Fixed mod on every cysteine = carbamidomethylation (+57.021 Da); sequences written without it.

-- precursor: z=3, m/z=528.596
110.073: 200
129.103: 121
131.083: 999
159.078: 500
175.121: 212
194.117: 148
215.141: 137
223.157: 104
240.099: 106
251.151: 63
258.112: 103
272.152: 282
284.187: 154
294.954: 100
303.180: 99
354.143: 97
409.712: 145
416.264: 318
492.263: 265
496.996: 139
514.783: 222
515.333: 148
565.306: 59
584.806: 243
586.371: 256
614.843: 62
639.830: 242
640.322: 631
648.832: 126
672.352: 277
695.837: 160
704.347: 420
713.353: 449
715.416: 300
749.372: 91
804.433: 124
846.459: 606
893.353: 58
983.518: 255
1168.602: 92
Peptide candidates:
  SAEQNAHMEAVLQR (almost certain)
PTMs: none
Molecular formula: C64H106N22O23S
Cleavages seen: 11 of 13
From protein: Putative ribosome-binding factor A, mitochondrial (RBFA, Q8N0V3)
Location: 145-158
Protein's organism: Homo sapiens
Precursor neutral mass: 1582.766 Da
Matched peaks: immonium H = 110.073 | a2+ = 131.083 | b2+ = 159.078 | y1+ = 175.121 | int EQ-H2O = 240.099 | int EQ = 258.112 | y2+ = 303.180 | y3+ = 416.264 | y8++ = 492.263 | y4+ = 515.333 | y10++ = 584.806 | y5+ = 586.371 | y11-H2O++ = 639.830 | y11-NH3++ = 640.322 | y11++ = 648.832 | y12-H2O++ = 704.347 | y12++ = 713.353 | y6+ = 715.416 | y7+ = 846.459 | y8+ = 983.518 | y10+ = 1168.602

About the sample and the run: Derived from Homo sapiens. MS2 fragmentation method: HCD.